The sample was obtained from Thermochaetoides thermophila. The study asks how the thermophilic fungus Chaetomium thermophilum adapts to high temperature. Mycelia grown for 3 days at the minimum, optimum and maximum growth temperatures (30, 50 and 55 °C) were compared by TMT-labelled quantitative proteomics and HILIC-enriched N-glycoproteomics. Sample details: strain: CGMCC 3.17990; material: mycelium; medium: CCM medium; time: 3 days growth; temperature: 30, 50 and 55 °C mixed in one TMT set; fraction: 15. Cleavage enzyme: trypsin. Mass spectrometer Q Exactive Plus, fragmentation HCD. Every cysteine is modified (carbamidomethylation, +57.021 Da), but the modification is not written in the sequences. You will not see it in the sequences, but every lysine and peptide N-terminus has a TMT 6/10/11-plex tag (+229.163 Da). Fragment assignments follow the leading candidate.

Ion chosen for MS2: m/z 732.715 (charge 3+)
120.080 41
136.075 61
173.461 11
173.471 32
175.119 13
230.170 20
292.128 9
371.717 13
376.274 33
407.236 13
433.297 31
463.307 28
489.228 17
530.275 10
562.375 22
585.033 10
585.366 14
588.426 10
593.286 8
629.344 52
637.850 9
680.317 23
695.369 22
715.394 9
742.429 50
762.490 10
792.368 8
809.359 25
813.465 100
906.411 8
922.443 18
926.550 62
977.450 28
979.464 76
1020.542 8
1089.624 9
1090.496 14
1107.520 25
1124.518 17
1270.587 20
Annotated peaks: 175.119 y1+; 593.286 y4+; 680.317 y5+; 809.359 y6+; 922.443 y7+; 979.464 y8+; 1107.520 y9+; 1270.587 y10+; 530.275 b3+; 629.344 b4+; 742.429 b5+; 813.465 b6+; 926.550 b7+; 1090.496 y9-NH3+; 292.128 YQ internal; 136.075 Imm-Y; 230.170 tag ion
Rank 1: NEGVLALYQGLESTMWR (99%)
Modified residues: only the fixed ones
Theoretical neutral mass: 2195.1248 Da
Share of listed intensity explained: 59%
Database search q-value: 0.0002
Source protein: Putative mitochondrial 2-oxodicarboxylate carrier protein (CTHT_0042330, G0SAH7)
Neutral mass: 2195.123 Da
Order not fixed by the main ion series: N1-G3, T14-W16